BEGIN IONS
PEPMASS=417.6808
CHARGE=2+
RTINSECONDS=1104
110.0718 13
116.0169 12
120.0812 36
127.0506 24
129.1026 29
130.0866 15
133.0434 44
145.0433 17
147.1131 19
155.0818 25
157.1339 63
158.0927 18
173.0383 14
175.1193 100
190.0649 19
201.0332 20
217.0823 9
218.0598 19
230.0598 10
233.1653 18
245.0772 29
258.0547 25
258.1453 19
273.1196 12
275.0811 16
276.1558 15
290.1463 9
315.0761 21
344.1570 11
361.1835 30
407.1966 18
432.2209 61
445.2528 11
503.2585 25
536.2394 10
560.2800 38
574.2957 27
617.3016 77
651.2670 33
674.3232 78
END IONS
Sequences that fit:
* C(+57.02)GGGAAADR | 0.99
Modifications: carbamidomethylation on C1; Monoisotopic mass: 833.3450 Da; Error: +2.5 ppm; Matched intensity: 51%; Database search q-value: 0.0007; Observed mass: 833.347 Da; Peptide ends: one end was not made by the enzyme; Stretches of unproven order: none
Peak labels: a1 = 133.04 | y1-NH3 = 158.09 | y1 = 175.12 | a2 = 190.06 | b2 = 218.06 | y2-NH3 = 273.12 | b3 = 275.08 | y2 = 290.15 | y3-NH3 = 344.16 | y3 = 361.18 | y4 = 432.22 | y5 = 503.26 | y6 = 560.28 | y7 = 617.30 | y8 = 674.32

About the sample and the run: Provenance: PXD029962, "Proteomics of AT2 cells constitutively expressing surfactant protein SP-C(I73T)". The specimen is from Mus musculus. Conditions of this sample: strain: C57BL/6J; material: isolated lung alveolar type 2 cells; genotype: Sftpc I73T knock-in with Emc3 deletion in AT2 cells (I73T/CreERT;Emc3 flox/flox). Proteolysis: trypsin. Instrument: Q Exactive HF; fragmentation: HCD.